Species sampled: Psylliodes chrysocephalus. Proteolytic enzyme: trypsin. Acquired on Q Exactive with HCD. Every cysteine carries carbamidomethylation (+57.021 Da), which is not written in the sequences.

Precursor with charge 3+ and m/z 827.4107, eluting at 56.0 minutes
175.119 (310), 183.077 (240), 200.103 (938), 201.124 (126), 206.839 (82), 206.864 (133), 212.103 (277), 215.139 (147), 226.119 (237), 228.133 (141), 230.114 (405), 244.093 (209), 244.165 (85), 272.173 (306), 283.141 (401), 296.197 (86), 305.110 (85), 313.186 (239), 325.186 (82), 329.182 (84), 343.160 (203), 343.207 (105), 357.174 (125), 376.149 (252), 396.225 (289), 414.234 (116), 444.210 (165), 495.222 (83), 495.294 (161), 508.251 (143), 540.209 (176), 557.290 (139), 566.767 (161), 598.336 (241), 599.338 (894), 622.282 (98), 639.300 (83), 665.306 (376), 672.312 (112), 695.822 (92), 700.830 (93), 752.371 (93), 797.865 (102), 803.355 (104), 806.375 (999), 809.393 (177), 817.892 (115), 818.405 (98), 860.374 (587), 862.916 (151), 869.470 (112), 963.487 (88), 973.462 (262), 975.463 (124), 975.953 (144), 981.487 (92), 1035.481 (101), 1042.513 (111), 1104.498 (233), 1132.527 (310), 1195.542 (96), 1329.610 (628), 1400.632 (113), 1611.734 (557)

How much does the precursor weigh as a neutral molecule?
(m/z − 1.00728) × 3 = 2479.210 Da.

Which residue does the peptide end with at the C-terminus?
Lysine (K).

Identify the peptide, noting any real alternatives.
AQLTVQDIPNAPQMLGMECHVK 0.99

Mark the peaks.
672.31 -> y5+, 803.36 -> y6+ +M, 860.37 -> y7+ +G, 973.46 -> y8+ +L, 1104.50 -> y9+ +M, 1329.61 -> y11+ +PQ, 665.31 -> y11++, 1400.63 -> y12+ +A, 700.83 -> y12++, 1611.73 -> y14+ +PN, 806.38 -> y14++, 862.92 -> y15++ +I, 200.10 -> b2+ +AQ, 313.19 -> b3+ +L, 414.23 -> b4+ +T, 869.47 -> b8+, 797.87 -> y14-NH3++, 975.46 -> y17-H2O++, 975.95 -> y17-NH3++, 183.08 -> b2-NH3+, 396.23 -> b4-H2O+, 495.29 -> b5-H2O+, 201.12 -> int. TV, 212.10 -> int. PN, 215.14 -> int. LT, 226.12 -> int. PQ, 228.13 -> int. VQ, 244.09 -> int. QD, 283.14 -> int. PNA, 325.19 -> int. IPN, 329.18 -> int. TVQ, 343.16 -> int. VQD, 357.17 -> int. QDI, 444.21 -> int. TVQD, 508.25 -> int. PNAPQ

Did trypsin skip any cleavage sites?
No missed sites.

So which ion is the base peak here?
The peak at m/z 806.375 belongs to y14++, i.e. the last 14 residues (PNAPQMLGMECHVK), charge 2+.

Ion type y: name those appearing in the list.
y5, y6, y7, y8, y9, y11, y12, y14 and y15.

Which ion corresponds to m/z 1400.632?
The signal at m/z 1400.632 corresponds to y12+, namely the last 12 residues (APQMLGMECHVK), charge 1+.